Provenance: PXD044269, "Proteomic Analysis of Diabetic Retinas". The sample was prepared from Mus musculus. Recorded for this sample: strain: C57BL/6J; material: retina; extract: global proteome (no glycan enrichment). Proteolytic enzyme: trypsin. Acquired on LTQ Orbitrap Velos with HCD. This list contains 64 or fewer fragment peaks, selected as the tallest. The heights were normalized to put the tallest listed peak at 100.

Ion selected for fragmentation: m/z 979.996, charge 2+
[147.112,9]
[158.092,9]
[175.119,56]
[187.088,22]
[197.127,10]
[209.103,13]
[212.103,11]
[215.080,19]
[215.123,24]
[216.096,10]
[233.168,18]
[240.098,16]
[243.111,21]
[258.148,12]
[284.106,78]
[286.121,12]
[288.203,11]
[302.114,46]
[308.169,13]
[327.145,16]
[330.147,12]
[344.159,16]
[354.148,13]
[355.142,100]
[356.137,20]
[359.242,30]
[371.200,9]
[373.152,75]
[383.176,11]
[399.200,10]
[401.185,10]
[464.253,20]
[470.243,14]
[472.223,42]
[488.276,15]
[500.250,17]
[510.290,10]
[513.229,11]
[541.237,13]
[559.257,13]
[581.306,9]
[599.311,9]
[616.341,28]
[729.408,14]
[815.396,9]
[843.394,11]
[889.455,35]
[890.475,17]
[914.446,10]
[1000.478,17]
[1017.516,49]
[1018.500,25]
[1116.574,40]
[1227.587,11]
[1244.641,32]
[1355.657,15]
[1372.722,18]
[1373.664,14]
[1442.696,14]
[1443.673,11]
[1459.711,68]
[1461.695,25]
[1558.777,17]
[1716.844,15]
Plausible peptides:
* M[Oxidation]LS[Dehydrated]AVSQQVQC[Carbamidomethyl]IQEALR (confidence 0.55)
* something unlisted (confidence 0.45)
Observed mass: 1957.977 Da
Fragment assignments:
mz,ion
175.119,y1
288.203,y2
359.242,y3
488.276,y4
616.341,y5
889.455,y7
1017.516,y8
1116.574,y9
1244.641,y10
1372.722,y11
1459.711,y12
1558.777,y13
330.147,b3
401.185,b4
500.250,b5
843.394,b8
158.092,y1-NH3
599.311,y5-NH3
1000.478,y8-NH3
1355.657,y11-NH3
1442.696,y12-NH3
197.127,b2-CH4SO
383.176,b4-H2O
344.159,int(SQQ)